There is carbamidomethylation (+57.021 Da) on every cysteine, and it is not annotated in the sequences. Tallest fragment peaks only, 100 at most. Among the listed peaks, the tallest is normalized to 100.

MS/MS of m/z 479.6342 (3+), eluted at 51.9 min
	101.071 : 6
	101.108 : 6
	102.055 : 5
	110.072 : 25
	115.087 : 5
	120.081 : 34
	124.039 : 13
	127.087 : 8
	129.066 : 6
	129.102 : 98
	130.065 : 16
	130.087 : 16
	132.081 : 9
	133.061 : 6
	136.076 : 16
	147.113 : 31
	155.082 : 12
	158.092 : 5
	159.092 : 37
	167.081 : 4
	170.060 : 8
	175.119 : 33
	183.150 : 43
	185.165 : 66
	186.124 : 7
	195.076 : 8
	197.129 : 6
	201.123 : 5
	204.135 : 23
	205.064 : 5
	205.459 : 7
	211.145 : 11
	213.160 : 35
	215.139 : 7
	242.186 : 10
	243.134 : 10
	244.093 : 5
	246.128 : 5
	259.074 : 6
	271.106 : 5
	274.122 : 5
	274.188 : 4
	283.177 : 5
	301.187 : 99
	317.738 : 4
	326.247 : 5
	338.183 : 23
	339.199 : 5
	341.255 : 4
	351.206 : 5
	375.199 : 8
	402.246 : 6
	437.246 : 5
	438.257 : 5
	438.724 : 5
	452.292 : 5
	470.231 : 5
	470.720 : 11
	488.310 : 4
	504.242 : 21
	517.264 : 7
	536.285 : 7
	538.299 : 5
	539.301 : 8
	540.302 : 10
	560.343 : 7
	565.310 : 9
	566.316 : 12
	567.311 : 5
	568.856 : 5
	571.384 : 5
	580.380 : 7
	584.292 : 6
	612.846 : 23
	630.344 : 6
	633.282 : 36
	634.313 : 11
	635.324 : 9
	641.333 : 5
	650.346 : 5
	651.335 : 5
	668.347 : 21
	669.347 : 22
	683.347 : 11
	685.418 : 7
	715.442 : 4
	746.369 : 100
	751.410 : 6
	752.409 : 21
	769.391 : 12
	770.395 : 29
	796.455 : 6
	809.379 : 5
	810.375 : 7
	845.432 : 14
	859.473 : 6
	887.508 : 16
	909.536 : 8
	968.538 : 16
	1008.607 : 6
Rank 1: KVLKPIQLTDPGK
Match confidence: confident
Other candidates: -
Bond coverage: 7 of 12; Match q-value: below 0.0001; Protein match: RNA 3'-terminal phosphate cyclase-like protein (RCL1, Q9Y2P8); Protein's organism: Homo sapiens; Measured neutral mass: 1435.881 Da
What each peak is:
mz,ion
147.113,y1
204.135,y2
301.187,y3
517.264,y5
630.344,y6
968.538,y9
341.255,b3
568.856,b10++
129.102,y1-H2O
130.087,y1-NH3
186.124,y2-H2O
283.177,y3-H2O
211.145,b2-NH3
560.343,b10-NH3++
101.108,a1
101.071,imm Q

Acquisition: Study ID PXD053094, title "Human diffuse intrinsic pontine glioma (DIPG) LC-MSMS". Sampled organism(s): Homo sapiens. Peptides were produced with trypsin as the protease. Recorded with HCD fragmentation (instrument: Q Exactive HF).